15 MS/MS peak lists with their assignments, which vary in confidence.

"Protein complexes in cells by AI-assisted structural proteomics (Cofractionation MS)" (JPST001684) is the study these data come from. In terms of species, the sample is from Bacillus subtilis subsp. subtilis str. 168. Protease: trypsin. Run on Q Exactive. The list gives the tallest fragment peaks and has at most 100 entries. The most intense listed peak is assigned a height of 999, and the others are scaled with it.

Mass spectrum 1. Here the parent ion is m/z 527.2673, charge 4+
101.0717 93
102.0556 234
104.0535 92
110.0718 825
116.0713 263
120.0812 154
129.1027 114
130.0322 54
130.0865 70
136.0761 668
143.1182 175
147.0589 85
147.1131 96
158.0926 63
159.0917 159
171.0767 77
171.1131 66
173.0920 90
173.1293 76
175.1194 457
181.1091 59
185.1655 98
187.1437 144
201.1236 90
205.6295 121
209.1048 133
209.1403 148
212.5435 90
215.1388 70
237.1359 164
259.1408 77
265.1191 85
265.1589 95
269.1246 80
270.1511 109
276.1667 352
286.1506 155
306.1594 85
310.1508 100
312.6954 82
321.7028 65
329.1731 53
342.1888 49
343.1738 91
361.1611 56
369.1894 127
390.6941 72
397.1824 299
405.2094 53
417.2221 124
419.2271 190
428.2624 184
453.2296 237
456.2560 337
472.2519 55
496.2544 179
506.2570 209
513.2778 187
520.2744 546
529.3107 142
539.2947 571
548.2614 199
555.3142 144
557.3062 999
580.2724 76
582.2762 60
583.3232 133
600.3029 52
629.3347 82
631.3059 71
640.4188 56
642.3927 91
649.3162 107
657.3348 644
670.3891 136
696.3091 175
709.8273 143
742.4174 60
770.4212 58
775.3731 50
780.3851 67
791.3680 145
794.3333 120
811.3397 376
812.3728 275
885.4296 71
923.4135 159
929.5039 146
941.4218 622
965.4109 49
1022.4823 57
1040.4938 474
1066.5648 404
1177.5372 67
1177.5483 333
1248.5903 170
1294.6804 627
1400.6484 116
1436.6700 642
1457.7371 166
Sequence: ERGITISTAHVEYETE[+14.0157]TR
Certainty: 0.65
Alternatives: ERGITISTAHVEYE[+14.0157]TETR, 0.20
The doubt is over which residue is modified.
Measured neutral mass: 2105.040 Da
Annotated peaks, assuming the first: b5 at 557.3062, imm(H) at 110.0718, imm(Y) at 136.0761, y12 at 1436.6700, b12 at 1294.6804, y7 at 941.4218, b5-H2O at 539.2947, y4 at 520.2744, y8 at 1040.4938, y1 at 175.1194, b10 at 1066.5648, y2 at 276.1667, b4 at 456.2560, y9 at 1177.5483, internal STAH at 397.1824, y6 at 812.3728, a1 at 102.0556, y3 at 419.2271, a4 at 428.2624, internal GI-CO at 143.1182, y10 at 1248.5903, b13 at 1457.7371, internal HV at 237.1359, y7-H2O at 923.4135, b2 at 286.1506, internal HV-CO at 209.1403, b9 at 929.5039, internal IT-CO at 187.1437, y12-H2O++ at 709.8273, a5 at 529.3107, b6 at 670.3891, internal AH at 209.1048, b11++ at 583.3232, b5-H2O++ at 270.1511, y5 at 649.3162, internal TAH at 310.1508, b3 at 343.1738, a6 at 642.3927, internal TA at 173.0920, internal IS at 201.1236, b2-NH3 at 269.1246, y2-NH3 at 259.1408, internal IS-CO at 173.1293, y9-H2O++ at 580.2724, y5-H2O at 631.3059, internal IT at 215.1388, internal GI at 171.1131, y1-NH3 at 158.0926, internal AH-CO at 181.1091, y8-H2O at 1022.4823, y13++ at 775.3731

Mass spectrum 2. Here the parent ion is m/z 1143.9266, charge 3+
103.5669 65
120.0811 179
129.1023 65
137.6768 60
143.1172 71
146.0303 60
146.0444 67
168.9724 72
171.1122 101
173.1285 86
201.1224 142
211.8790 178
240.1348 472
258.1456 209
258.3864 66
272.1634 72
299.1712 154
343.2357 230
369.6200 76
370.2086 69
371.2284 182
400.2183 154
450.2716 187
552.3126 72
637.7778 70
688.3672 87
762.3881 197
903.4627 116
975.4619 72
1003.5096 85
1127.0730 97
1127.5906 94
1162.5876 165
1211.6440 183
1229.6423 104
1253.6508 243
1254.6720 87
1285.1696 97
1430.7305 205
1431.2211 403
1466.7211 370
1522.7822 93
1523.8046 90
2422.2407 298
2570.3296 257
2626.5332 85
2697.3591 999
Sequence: unknown
Measured neutral mass: 3428.758 Da

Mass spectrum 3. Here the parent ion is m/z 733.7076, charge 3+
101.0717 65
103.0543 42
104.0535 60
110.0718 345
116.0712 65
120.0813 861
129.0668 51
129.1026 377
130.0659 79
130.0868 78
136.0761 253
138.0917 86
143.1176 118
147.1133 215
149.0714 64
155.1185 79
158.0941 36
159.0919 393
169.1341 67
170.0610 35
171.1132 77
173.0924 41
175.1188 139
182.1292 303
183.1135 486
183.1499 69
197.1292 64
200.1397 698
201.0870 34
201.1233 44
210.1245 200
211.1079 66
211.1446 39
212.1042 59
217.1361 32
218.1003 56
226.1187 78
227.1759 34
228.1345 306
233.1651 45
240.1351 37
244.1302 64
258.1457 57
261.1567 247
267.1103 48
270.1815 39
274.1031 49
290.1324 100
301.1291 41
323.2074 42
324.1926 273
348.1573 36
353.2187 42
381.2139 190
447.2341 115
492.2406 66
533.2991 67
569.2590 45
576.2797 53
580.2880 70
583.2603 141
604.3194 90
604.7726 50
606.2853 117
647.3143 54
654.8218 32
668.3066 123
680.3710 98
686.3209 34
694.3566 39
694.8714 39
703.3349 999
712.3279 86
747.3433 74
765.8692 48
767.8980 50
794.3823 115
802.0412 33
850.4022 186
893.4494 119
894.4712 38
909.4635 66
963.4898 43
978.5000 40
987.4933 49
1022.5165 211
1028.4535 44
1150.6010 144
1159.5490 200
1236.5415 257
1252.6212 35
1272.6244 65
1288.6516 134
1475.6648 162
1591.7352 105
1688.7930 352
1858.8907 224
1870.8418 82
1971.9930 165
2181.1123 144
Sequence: unknown
Measured neutral mass: 2198.101 Da

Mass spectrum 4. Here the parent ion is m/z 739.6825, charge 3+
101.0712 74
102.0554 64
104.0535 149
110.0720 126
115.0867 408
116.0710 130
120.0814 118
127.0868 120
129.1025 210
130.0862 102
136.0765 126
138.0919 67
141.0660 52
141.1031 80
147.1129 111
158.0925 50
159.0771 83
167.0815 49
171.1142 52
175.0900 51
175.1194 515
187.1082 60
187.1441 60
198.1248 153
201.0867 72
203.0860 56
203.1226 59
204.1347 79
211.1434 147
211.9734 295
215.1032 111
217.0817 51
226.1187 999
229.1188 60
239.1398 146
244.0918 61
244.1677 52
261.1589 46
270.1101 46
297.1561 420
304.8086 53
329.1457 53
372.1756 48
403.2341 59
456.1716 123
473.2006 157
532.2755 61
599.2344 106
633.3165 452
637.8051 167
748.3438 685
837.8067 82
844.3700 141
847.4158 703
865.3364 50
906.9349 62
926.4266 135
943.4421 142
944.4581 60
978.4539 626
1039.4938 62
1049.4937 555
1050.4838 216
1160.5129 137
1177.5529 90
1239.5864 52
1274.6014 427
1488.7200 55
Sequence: ASENAE[+14.0157]IDVPQAMVDTELDR
Certainty: 0.80
Alternatives: ASENAEID[+14.0157]VPQAMVDTELDR, 0.10
The doubt is over which residue is modified.
Measured neutral mass: 2216.026 Da
Annotated peaks, assuming the first: internal PQ at 226.1187, y7 at 847.4158, y6 at 748.3438, y8 at 978.4539, y9 at 1049.4937, y1 at 175.1194, y5 at 633.3165, y11 at 1274.6014, internal PQA at 297.1561, y11++ at 637.8051, b5 at 473.2006, internal PQ-CO at 198.1248, imm(M) at 104.0535, b9 at 943.4421, b8 at 844.3700, y10-NH3 at 1160.5129, b9-NH3 at 926.4266, b5-NH3 at 456.1716, internal AE[+14.0157] at 215.1032, b6-NH3 at 599.2344, y10 at 1177.5529, b2 at 159.0771, imm(Q) at 101.0712, imm(E) at 102.0554, y4 at 532.2755, internal EN at 244.0918, internal ID at 229.1188, internal AE[+14.0157]-CO at 187.1082, y3 at 403.2341, internal AM at 203.0860, y13 at 1488.7200, internal NAE[+14.0157] at 329.1457, b12 at 1239.5864, b2-H2O at 141.0660, internal AM-CO at 175.0900, internal SE at 217.0817, y1-NH3 at 158.0925, internal E[+14.0157]ID at 372.1756, b3-H2O at 270.1101

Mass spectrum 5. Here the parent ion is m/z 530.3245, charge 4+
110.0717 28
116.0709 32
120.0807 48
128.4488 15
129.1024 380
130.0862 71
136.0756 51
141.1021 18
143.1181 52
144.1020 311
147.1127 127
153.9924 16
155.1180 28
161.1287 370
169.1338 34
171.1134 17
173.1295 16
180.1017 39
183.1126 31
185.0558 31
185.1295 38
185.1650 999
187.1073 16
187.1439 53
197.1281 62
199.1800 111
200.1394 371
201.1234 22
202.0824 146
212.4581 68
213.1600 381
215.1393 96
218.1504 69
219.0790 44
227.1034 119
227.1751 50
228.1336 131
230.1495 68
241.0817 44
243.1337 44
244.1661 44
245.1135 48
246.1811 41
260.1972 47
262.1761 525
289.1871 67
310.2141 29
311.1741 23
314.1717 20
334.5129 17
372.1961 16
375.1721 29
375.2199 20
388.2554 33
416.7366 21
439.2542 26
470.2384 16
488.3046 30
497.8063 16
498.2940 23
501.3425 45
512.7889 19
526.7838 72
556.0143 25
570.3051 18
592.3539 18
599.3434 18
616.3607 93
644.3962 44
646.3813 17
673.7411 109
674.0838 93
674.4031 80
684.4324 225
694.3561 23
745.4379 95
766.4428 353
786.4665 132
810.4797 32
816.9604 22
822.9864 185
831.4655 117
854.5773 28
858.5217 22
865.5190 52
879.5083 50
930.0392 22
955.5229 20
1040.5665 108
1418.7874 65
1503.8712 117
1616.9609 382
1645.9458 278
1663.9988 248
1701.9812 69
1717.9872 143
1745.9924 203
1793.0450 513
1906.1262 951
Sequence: no reliable match
Measured neutral mass: 2117.269 Da

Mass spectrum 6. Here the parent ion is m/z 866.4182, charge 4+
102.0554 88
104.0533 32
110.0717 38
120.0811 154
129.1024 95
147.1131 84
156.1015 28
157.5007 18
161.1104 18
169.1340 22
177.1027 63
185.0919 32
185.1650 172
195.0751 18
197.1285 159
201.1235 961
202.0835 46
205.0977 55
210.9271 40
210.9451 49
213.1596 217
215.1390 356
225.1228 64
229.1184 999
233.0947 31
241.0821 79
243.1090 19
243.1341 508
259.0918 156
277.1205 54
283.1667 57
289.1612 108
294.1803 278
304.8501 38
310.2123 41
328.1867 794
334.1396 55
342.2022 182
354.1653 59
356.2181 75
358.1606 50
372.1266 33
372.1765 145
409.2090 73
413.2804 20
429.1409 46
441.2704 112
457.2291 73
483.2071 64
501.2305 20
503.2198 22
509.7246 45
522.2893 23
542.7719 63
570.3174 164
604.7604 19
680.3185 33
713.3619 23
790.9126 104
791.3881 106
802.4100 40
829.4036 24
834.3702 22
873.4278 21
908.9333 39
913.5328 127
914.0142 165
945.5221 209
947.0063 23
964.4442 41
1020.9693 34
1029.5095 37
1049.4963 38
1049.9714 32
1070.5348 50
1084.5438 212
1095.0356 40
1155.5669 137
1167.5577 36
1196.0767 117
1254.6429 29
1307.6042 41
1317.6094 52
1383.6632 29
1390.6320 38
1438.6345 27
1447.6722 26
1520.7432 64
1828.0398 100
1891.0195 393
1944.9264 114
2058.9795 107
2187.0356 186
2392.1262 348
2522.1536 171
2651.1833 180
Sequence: DIVLELEEMGFEIEASHHEVAPGQHE[+14.0157]IDFK
Certainty: 0.85
Matched intensity: 71%
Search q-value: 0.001
Measured neutral mass: 3461.644 Da
Annotated peaks: b2 at 229.1184, a2 at 201.1235, b3 at 328.1867, internal LE at 243.1341, internal LE-CO at 215.1390, y2 at 294.1803, internal IV at 213.1596, y9 at 1084.5438, y19 at 2187.0356, internal VLE at 342.2022, y23 at 2651.1833, internal IV-CO at 185.1650, y22 at 2522.1536, b5 at 570.3174, internal EE at 259.0918, imm(F) at 120.0811, internal ELE at 372.1765, y10 at 1155.5669, y21++ at 1196.0767, y17 at 1944.9264, b4 at 441.2704, y1-H2O at 129.1024, imm(E) at 102.0554, y1 at 147.1131, internal EE-H2O at 241.0821, internal LEL at 356.2181, y7-NH3++ at 457.2291, y3 at 409.2090, internal LE-H2O at 225.1228, y13 at 1520.7432, y9++ at 542.7719, internal GF-CO at 177.1027, internal ELE-H2O at 354.1653, internal GF at 205.0977, internal GFE at 334.1396, y23-NH3++ at 1317.6094, y17-NH3++ at 964.4442, y6 at 802.4100, imm(H) at 110.0717, y24++ at 1390.6320, y18++ at 1029.5095, y20++ at 1167.5577, imm(M) at 104.0533, y11 at 1254.6429, y12 at 1383.6632, y14++ at 829.4036, y4 at 522.2893

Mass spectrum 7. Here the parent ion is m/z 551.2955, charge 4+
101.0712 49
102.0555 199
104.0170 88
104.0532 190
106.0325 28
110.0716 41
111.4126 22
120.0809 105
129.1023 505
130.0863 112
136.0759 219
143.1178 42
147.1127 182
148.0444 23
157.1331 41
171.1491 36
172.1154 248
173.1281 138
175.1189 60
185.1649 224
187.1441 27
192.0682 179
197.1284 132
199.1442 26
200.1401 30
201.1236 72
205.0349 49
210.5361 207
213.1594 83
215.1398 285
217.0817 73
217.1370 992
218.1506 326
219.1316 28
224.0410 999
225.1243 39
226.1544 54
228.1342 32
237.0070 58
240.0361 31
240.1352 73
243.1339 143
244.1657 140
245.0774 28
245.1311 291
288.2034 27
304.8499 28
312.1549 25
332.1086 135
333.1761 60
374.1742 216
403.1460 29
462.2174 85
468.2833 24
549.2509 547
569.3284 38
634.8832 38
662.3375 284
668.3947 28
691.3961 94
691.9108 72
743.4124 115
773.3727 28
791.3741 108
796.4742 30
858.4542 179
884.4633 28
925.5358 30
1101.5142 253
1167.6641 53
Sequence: no confident match
Measured neutral mass: 2201.153 Da

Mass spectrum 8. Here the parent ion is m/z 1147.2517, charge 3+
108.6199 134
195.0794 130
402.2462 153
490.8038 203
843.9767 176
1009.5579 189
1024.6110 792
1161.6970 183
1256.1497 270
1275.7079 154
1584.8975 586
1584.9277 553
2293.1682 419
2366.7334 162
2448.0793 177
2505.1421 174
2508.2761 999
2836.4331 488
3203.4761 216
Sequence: GASC[+71.0371]TITNIGSAGGQW[+31.9898]FTPVINHPEVAILGIGR
Certainty: 0.35
Measured neutral mass: 3438.733 Da
Annotated peaks: y24 at 2508.2761, y10 at 1024.6110, y15 at 1584.9277, y27 at 2836.4331, y21 at 2293.1682, y11 at 1161.6970, y12 at 1275.7079, y4 at 402.2462

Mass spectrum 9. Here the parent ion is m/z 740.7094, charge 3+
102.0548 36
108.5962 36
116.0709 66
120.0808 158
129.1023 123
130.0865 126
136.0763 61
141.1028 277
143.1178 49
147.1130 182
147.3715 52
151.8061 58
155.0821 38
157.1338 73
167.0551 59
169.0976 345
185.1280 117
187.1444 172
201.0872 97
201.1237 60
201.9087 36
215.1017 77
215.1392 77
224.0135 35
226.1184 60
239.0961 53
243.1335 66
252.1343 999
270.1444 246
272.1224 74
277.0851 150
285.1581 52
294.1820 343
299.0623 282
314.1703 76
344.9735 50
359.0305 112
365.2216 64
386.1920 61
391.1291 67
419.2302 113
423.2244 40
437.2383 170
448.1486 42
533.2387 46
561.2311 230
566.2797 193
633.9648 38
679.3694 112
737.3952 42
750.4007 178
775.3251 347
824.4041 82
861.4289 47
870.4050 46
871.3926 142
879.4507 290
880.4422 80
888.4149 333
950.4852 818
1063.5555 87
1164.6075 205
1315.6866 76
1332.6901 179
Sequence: M[+15.9949]ENGIVDLPATLAEALEE[+14.0157]FK
Certainty: 0.80
Alternatives: M[+15.9949]ENGIVDLPATLAEALE[+14.0157]EFK, 0.10
The doubt is over which residue is modified.
Measured neutral mass: 2219.106 Da
Annotated peaks, assuming the first: internal PAT-H2O at 252.1343, y8 at 950.4852, b7 at 775.3251, internal PA at 169.0976, y2 at 294.1820, b8 at 888.4149, y7 at 879.4507, internal PA-CO at 141.1028, internal PAT at 270.1444, b5 at 561.2311, y10 at 1164.6075, y4 at 566.2797, y1 at 147.1130, y12 at 1332.6901, y6 at 750.4007, internal TL-CO at 187.1444, y3 at 437.2383, imm(F) at 120.0808, b2 at 277.0851, b8-NH3 at 871.3926, y1-NH3 at 130.0865, y1-H2O at 129.1023, internal LA at 185.1280, y3-H2O at 419.2302, y5 at 679.3694, internal AE at 201.0872, y9 at 1063.5555, internal TL at 215.1392, internal VD at 215.1017, internal LAE at 314.1703, y12-NH3 at 1315.6866, internal AEA at 272.1224, internal LA-CO at 157.1338, b3 at 391.1291, internal LE at 243.1335, internal LEE[+14.0157] at 386.1920, y7-H2O at 861.4289, a5 at 533.2387, b8-H2O at 870.4050, b4 at 448.1486, imm(E) at 102.0548

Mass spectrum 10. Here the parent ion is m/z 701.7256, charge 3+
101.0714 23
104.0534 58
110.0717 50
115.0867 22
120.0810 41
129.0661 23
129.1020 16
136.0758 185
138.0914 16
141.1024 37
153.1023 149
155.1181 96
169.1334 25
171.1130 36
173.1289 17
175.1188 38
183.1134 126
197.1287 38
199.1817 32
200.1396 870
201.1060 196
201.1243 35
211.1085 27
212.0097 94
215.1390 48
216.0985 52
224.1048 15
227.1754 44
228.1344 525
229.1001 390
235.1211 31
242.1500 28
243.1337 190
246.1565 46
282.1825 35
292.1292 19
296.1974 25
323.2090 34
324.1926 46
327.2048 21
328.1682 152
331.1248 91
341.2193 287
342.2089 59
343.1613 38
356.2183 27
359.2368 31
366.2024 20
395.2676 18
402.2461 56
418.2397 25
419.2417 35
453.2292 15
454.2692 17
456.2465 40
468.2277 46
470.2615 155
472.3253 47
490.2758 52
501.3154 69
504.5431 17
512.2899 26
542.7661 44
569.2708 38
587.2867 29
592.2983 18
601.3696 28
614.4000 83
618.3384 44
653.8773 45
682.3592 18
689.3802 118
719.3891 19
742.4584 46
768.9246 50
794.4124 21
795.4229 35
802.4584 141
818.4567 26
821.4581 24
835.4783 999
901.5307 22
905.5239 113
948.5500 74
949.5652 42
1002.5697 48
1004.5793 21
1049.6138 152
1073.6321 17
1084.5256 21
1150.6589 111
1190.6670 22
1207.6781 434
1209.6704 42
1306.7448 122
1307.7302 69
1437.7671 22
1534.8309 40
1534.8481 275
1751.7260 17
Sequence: NLIEVPMVGTTIPHEIIGR[+14.0157]
Certainty: 0.70
Measured neutral mass: 2102.155 Da
Annotated peaks: y7 at 835.4783, a2 at 200.1396, b2 at 228.1344, y11 at 1207.6781, internal PM at 229.1001, b3 at 341.2193, y14 at 1534.8481, internal PM-CO at 201.1060, internal IE at 243.1337, b4 at 470.2615, internal VPM at 328.1682, y9 at 1049.6138, y12 at 1306.7448, y10 at 1150.6589, y8 at 948.5500, y3-NH3 at 342.2089, imm(M) at 104.0534, imm(H) at 110.0717, internal TI at 215.1390, y4 at 472.3253, y2 at 246.1565, b3-NH3 at 324.1926, y12++ at 653.8773, internal LI at 227.1754, internal VP at 197.1287, internal IG at 171.1130, b3-H2O at 323.2090, internal LI-CO at 199.1817, y3 at 359.2368, internal PH at 235.1211, internal PMVGTT at 587.2867, y5 at 601.3696, b2-NH3 at 211.1085, internal LIE at 356.2183, y7-NH3 at 818.4567, internal VP-CO at 169.1334, y7++ at 418.2397, y11-NH3 at 1190.6670, y13 at 1437.7671, y13++ at 719.3891, b4-NH3 at 453.2292

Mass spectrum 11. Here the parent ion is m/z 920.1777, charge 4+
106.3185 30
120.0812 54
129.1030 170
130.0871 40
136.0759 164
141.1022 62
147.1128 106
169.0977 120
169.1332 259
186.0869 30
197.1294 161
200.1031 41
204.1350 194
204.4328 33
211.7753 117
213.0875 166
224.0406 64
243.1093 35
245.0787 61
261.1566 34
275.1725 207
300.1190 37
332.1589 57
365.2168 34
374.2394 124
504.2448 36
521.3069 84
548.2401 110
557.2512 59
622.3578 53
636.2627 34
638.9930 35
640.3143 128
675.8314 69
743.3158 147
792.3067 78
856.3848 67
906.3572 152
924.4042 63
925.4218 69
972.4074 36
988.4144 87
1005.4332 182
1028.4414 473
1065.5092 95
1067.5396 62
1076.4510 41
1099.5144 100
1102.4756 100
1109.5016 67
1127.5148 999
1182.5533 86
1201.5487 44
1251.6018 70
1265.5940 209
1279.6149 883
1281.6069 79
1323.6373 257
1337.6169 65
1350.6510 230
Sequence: GQYHAGEIDGVPVPAYTDEDNVAPDSNTE[+14.0157]TFVAGK
Certainty: 0.80
Measured neutral mass: 3676.682 Da
Annotated peaks: b11 at 1127.5148, y12 at 1279.6149, b10 at 1028.4414, internal VP-CO at 169.1332, b13 at 1323.6373, y13 at 1350.6510, y3 at 275.1725, y2 at 204.1350, y1-H2O at 129.1030, internal PD at 213.0875, imm(Y) at 136.0759, internal VP at 197.1294, b7 at 743.3158, y12++ at 640.3143, y4 at 374.2394, internal PA at 169.0977, y1 at 147.1128, a11 at 1099.5144, y11 at 1182.5533, y5 at 521.3069, y13++ at 675.8314, b11-H2O at 1109.5016, b8 at 856.3848, y10 at 1067.5396, internal PA-CO at 141.1022, internal DE at 245.0787, b5 at 557.2512, internal PAY at 332.1589, imm(F) at 120.0812, y6 at 622.3578, y1-NH3 at 130.0871, internal PDS at 300.1190, y5++ at 261.1566, internal PVPA at 365.2168, b2 at 186.0869

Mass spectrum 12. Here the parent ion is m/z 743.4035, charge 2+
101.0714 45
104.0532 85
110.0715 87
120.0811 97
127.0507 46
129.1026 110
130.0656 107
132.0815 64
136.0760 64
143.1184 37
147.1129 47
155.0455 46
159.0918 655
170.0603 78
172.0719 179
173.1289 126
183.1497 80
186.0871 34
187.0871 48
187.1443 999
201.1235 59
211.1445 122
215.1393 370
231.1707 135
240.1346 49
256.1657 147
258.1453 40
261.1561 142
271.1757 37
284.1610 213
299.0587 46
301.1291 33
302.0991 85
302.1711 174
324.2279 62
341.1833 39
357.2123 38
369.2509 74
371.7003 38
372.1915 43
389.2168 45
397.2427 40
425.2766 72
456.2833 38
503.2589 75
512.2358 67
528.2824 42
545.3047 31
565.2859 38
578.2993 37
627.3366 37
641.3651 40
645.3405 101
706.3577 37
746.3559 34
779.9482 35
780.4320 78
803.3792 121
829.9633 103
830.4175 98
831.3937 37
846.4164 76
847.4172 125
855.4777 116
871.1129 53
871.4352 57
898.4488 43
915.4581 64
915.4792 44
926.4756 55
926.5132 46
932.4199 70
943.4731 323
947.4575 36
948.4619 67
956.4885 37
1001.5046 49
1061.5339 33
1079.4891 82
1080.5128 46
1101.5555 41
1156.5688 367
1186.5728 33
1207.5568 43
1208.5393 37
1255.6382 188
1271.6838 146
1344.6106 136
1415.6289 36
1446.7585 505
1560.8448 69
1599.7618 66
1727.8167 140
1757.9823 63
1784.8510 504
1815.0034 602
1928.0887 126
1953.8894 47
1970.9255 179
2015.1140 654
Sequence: RIME[+14.0157]TPIADDVVL
Certainty: 0.20
Alternatives: R[+14.0157]IMETPIADDVVL, 0.15
The doubt is over which residue is modified.
Measured neutral mass: 1484.792 Da
Annotated peaks, assuming the first: b10 at 1156.5688, b11 at 1255.6382, y2 at 231.1707, b7 at 855.4777, b5 at 645.3405, imm(M) at 104.0532, b8 at 926.5132, b6++ at 371.7003

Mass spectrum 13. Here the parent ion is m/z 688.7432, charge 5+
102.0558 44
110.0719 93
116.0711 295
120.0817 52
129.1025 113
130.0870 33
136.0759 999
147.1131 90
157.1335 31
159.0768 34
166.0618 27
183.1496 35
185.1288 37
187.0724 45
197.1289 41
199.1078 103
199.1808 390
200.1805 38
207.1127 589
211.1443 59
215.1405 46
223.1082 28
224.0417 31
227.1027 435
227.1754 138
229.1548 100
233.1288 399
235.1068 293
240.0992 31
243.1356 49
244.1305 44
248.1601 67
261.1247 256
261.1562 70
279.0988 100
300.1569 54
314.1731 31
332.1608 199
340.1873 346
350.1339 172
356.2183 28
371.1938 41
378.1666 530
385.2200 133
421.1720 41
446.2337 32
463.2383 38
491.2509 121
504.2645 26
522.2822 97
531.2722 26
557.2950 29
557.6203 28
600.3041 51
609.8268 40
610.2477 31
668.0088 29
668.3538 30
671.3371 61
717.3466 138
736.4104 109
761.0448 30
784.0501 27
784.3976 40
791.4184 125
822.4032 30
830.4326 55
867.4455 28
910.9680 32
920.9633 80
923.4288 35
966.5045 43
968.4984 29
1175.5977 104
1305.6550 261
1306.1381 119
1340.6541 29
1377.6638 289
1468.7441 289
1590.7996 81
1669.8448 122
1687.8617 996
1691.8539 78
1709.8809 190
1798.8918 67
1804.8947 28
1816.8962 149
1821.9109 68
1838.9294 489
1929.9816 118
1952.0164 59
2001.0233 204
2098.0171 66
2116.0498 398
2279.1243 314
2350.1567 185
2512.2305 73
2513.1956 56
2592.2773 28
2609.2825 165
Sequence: AYE[+14.0157]LPELPYAYDALEPHIDKETMTIHHTK
Certainty: 0.90
Matched intensity: 74%
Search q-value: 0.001
Measured neutral mass: 3438.680 Da
Annotated peaks: imm(Y) at 136.0759, y14 at 1687.8617, a2 at 207.1127, b3 at 378.1666, internal PE at 227.1027, internal PY-CO at 233.1288, y18 at 2116.0498, internal LPE at 340.1873, y19 at 2279.1243, y2-NH3++ at 116.0711, b2 at 235.1068, y22++ at 1305.6550, internal PY at 261.1247, y17 at 2001.0233, internal PYA at 332.1608, y20 at 2350.1567, internal AYD at 350.1339, y15 at 1816.8962, b6 at 717.3466, y3 at 385.2200, y14-H2O at 1669.8448, b4 at 491.2509, y16 at 1929.9816, y1-H2O at 129.1025, y6 at 736.4104, y20++ at 1175.5977, internal PE-CO at 199.1078, internal YD at 279.0988, y4 at 522.2822, imm(H) at 110.0719, y1 at 147.1131, y13 at 1590.7996, y15-H2O at 1798.8918, y2 at 248.1601, y18-H2O at 2098.0171, internal PELPYA at 671.3371, internal LP at 211.1443, y21 at 2513.1956, b7 at 830.4326, internal DAL at 300.1569, internal PELPY at 600.3041, internal EL at 243.1356, internal TI at 215.1405, internal DA at 187.0724, internal DK at 244.1305, imm(E) at 102.0558, internal TI-H2O at 197.1289, internal AYDA at 421.1720, internal AL at 185.1288, internal LP-CO at 183.1496, internal DA-CO at 159.0768, y1-NH3 at 130.0870, internal AL-CO at 157.1335, internal ALE at 314.1731, internal PYAYD at 610.2477, y11 at 1340.6541, y8 at 968.4984, y22-H2O at 2592.2773, y7 at 867.4455, y20+++ at 784.0501, y4-H2O at 504.2645

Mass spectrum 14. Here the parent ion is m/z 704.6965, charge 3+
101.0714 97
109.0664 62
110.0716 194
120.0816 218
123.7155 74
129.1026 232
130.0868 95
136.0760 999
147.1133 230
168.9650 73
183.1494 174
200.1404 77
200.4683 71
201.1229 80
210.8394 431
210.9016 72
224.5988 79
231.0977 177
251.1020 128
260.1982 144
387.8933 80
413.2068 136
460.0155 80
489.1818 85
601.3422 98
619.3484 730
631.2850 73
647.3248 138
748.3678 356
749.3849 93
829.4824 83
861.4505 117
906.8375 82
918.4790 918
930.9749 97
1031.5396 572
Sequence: KSE[+14.0157]LFPLSDYGLTEEEIK
Certainty: 0.85
Matched intensity: 71%
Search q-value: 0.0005
Measured neutral mass: 2111.068 Da
Annotated peaks: imm(Y) at 136.0760, y8 at 918.4790, b5 at 619.3484, b9 at 1031.5396, y6 at 748.3678, y1-H2O at 129.1026, y1 at 147.1133, imm(F) at 120.0816, internal SE[+14.0157] at 231.0977, y2 at 260.1982, y5 at 647.3248, y7 at 861.4505, b5-H2O at 601.3422, y1-NH3 at 130.0868, internal TEEE at 489.1818, b7 at 829.4824, internal LS at 201.1229

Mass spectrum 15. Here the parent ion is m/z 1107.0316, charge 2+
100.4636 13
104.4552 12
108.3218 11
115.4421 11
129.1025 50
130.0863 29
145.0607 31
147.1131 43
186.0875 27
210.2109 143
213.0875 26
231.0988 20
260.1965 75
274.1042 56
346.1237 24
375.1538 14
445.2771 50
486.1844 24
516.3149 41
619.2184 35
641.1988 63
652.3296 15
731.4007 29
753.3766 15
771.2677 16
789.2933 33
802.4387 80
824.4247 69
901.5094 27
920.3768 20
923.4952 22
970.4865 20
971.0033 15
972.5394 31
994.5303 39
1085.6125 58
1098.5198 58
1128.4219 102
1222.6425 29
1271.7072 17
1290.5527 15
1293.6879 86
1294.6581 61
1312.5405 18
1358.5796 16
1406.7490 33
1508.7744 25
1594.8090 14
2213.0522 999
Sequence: SGETEDSTIADIAVATNAGQIK + a sodium ion in place of a proton (+21.982 Da) (site open)
Certainty: 0.90
Measured neutral mass: 2212.049 Da
Annotated peaks: p at 2213.0522, b11 at 1128.4219, y13 at 1293.6879, y8 at 802.4387, y2 at 260.1965, y11 at 1085.6125, p-NH3++ at 1098.5198, b3 at 274.1042, y4 at 445.2771, y1-H2O at 129.1025, y1 at 147.1131, y5 at 516.3149, b6 at 619.2184, y14 at 1406.7490, b8-H2O at 789.2933, b2 at 145.0607, y10 at 972.5394, y1-NH3 at 130.0863, y12 at 1222.6425, y7 at 731.4007, y9 at 901.5094, b5-H2O at 486.1844, internal TED at 346.1237, y19++ at 970.4865, b9 at 920.3768, b13 at 1312.5405, b4 at 375.1538